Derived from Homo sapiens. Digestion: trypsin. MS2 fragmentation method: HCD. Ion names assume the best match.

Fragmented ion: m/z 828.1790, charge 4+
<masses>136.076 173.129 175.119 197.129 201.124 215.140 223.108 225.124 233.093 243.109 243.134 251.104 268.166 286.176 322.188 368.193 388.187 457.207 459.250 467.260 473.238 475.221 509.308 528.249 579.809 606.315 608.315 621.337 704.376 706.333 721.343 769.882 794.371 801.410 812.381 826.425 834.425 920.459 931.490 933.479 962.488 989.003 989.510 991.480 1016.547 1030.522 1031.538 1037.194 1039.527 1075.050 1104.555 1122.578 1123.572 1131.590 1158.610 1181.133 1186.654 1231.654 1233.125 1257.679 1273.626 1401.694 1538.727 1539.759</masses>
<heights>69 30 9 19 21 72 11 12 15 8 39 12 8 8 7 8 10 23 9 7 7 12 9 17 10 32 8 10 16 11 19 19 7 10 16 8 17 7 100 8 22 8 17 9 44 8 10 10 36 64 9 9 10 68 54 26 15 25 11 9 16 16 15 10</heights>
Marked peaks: y1+ +R (175.12); y2+ +F (322.19); y3+ +H (459.25); y4+ +F (606.32); y5+ +D (721.34); y6+ +L (834.43); y7+ +Q (962.49); y9+ +PV (1158.61); y9++ (579.81); y10+ +D (1273.63); y11+ +Q (1401.69); y12++ +H (769.88); y13++ +L (826.43); y15++ +PL (931.49); y15+++ (621.34); y16++ +D (989.00); y17++ +T (1039.53); y18++ +A (1075.05); y19++ +L (1131.59); y20++ +V (1181.13); y21++ +T (1231.65); b2+ +EL (243.13); y7-NH3++ (473.24); y19-H2O++ (1122.58); b2-H2O+ (225.12); b3-H2O+ (388.19); b4-H2O+ (475.22); b10-H2O+ (1030.52); a2+ (215.14); int(TV-CO) (173.13); int(PV) (197.13); int(TV) (201.12); int(YS-CO) (223.11); int(YS-H2O) (233.09); int(AGN) (243.11); int(YS) (251.10); int(LAT-H2O) (268.17); int(LAT) (286.18); int(PLLHQD) (704.38); immonium Y (136.08); y16++ M+1 (989.51)
Assignment: ELYSAGNLTVLATDPLLHQDPVQLDFHFR
Match probability: 99%
Alternatives: n/a
Modifications: none | Chemical formula: C151H229N39O45 | Calculated monoisotopic mass: 3308.6830 Da | Explained intensity: 78% | Bond coverage: 20 of 28 | Source protein: Ornithine decarboxylase antizyme 3 (OAZ3, Q9UMX2) | Protein positions: 98-126 | Precursor neutral mass: 3308.687 Da | Order not fixed by the main ion series: E1-L2, Y3-L8, P15-L16, P21-V22